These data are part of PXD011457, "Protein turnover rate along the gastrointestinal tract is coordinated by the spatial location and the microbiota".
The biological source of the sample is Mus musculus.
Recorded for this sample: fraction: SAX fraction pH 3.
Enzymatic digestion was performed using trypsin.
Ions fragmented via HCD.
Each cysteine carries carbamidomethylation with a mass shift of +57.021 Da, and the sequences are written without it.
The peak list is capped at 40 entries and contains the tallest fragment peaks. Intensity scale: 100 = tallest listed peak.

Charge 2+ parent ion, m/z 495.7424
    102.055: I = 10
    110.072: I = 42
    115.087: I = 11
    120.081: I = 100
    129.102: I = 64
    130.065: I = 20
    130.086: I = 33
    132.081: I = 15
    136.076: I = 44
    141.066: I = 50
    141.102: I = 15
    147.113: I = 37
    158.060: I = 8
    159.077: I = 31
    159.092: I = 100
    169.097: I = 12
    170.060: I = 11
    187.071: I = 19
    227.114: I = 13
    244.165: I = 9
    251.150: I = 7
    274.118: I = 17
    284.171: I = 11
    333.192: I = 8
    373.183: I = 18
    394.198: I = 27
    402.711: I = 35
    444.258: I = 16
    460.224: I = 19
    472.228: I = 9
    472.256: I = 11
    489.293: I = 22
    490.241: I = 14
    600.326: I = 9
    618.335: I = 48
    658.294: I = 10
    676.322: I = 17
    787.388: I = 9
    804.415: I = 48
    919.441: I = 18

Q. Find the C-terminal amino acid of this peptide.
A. That is lysine (K).

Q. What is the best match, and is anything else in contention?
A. ADWERWK - 99%

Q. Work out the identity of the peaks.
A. W immonium 159.092, y1-H2O 129.102, y5 804.415, y4 618.335, y1 147.113, y5^2 402.711, y1-NH3 130.086, a2 159.077, y5-NH3^2 394.198, y3 489.293, y6^2 460.224, b2 187.071, y6 919.441, b5 658.294, E immonium 102.055, y4-H2O 600.326, y5-NH3 787.388, int WER 472.228, y2 333.192

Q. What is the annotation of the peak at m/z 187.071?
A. The identity of the m/z 187.071 peak is b2: the first 2 residues (AD), charge 1+.